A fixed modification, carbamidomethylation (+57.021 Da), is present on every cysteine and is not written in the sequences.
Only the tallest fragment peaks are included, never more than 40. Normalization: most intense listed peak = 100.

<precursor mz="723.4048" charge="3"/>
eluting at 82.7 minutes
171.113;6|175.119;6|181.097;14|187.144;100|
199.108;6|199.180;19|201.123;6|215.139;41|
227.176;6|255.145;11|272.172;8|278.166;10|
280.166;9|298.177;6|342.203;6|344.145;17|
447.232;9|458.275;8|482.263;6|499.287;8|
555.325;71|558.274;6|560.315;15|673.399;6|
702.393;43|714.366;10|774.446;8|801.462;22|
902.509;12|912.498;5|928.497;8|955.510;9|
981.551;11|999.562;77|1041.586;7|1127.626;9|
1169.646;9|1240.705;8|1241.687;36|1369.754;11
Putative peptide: TLLDDIKELQPTVFPSVPR
Certainty: high
Runners-up: none close
Molecular formula: C99H162N24O30; Share of listed intensity explained: 80%; Protein match: long-chain-fatty-acid--CoA ligase (DPMN_041282, A0A9D4CYI0); Location: 341-359; Species: Dreissena polymorpha; Measured neutral mass: 2167.193 Da; Residues whose order the peaks leave open: T1-L2, L3-D5, I6-K7, S16-V17
Fragment ions:
187.144,a2
999.562,y9
555.325,y5
702.393,y6
215.139,b2
801.462,y7
344.145,internal-LDD
181.097,internal-PT-H2O
902.509,y8
1369.754,y12
255.145,y2-NH3
981.551,y9-H2O
278.166,y5 2+
1127.626,y10
1169.646,b10
280.166,internal-PTV-H2O
1240.705,y11
272.172,y2
928.497,b8
458.275,y4
499.287,internal-KELQ
1041.586,b9
199.108,internal-PT
175.119,y1
171.113,internal-PT-CO
298.177,internal-PTV
201.123,internal-TV
558.274,b5
Likely co-fragmented peptide: IIDPFTLKPLDAATILSNAR, 3+, precursor 723.75. Ions: b2 227.176, b3 342.203, y4 447.232, y5 560.315, y6 673.399, y7 774.446, y12 1241.687

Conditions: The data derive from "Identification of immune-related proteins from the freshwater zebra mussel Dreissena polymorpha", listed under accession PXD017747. Origin (species): Dreissena polymorpha. Proteins were digested with trypsin. Instrument = Q Exactive HF.